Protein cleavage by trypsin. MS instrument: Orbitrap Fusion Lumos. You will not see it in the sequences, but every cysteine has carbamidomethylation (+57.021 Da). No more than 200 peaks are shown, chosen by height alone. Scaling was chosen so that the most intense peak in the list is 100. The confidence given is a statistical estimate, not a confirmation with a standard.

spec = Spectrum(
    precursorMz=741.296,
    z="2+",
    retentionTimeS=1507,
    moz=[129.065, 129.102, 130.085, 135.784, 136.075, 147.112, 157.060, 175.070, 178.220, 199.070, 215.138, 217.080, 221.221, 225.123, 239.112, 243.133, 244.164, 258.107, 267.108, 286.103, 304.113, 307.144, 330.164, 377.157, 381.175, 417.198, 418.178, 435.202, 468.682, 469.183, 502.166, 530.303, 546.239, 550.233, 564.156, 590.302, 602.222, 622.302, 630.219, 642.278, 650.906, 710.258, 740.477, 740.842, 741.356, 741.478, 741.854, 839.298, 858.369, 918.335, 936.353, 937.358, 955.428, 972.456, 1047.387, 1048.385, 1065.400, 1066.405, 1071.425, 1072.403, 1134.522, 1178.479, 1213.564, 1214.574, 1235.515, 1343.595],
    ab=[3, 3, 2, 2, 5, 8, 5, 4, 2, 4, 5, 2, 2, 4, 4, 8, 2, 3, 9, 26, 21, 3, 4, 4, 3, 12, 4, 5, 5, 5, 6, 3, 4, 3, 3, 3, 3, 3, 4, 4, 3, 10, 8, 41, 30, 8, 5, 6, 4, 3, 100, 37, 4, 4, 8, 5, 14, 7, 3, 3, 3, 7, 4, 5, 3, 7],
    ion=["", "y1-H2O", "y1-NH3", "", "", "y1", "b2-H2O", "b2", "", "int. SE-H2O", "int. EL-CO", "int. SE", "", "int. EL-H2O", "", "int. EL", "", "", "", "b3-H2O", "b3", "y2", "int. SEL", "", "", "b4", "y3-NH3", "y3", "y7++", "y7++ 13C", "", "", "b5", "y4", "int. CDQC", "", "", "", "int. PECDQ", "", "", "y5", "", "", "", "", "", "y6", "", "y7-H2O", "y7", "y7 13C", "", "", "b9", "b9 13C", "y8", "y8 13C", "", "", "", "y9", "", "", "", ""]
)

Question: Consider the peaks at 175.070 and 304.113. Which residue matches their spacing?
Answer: Gap of 129.043 observed, consistent with residue mass 129.043 for glutamate (E).

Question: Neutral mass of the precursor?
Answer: 1480.577 Da = 2 × (m/z − 1.00728).

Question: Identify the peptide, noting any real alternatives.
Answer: SSELEPECDQCK [firm, 99%]

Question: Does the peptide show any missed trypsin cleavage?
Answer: No.

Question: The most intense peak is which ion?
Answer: The ion y7 gives the peak at m/z 936.353; it corresponds to the last 7 residues (PECDQCK), charge 1+.

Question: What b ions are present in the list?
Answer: b2, b3, b4, b5 and b9.

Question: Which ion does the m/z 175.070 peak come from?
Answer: The peak at m/z 175.070 belongs to b2, i.e. the first 2 residues (SS), charge 1+.